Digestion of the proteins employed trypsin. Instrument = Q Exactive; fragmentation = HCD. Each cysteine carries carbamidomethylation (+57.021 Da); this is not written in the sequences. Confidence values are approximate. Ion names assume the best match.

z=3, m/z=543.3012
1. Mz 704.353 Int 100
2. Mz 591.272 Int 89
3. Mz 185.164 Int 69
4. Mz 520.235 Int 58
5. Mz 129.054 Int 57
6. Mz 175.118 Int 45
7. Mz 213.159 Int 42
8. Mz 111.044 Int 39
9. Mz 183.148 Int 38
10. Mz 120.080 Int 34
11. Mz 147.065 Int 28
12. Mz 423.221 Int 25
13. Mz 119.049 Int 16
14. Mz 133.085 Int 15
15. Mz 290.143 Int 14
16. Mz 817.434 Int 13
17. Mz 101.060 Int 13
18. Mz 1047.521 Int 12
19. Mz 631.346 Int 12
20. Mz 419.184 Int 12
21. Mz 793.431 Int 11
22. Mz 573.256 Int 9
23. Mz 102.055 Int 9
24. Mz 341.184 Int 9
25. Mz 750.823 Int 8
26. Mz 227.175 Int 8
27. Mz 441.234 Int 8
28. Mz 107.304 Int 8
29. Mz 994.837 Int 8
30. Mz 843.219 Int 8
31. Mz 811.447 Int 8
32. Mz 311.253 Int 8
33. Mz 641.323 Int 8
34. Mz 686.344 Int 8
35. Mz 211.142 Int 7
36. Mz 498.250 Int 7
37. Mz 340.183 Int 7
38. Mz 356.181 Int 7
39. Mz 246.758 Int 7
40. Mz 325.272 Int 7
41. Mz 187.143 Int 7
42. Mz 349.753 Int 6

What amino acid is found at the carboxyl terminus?
Arginine (R)

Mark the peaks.
- imm E, 102.055
- y1, 175.118
- int(PI-CO), 183.148
- a2, 185.164
- int(PI), 211.142
- b2, 213.159
- int(II), 227.175
- y2, 290.143
- int(PIE), 340.183
- y3, 419.184
- int(TPIE), 441.234
- y4, 520.235
- y5-H2O, 573.256
- y5, 591.272
- y6-H2O, 686.344
- y6, 704.353
- b8-H2O, 793.431
- b8, 811.447
- y7, 817.434
- y9, 1047.521

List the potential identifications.
VLGTPIETIIATEDR
ID confidence: 99%
Competing matches: none in contention

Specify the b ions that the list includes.
b2 and b8.

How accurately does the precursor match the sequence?
m/z (calc) = 543.3016; error = -0.7 ppm.

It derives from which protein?
Multifunctional protein pyr1-3 (pyr1-3, P20054, Dictyostelium discoideum), residues 512 to 526.

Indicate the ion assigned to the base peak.
Peak m/z 704.353 -> y6: the last 6 residues (IATEDR), charge 1+.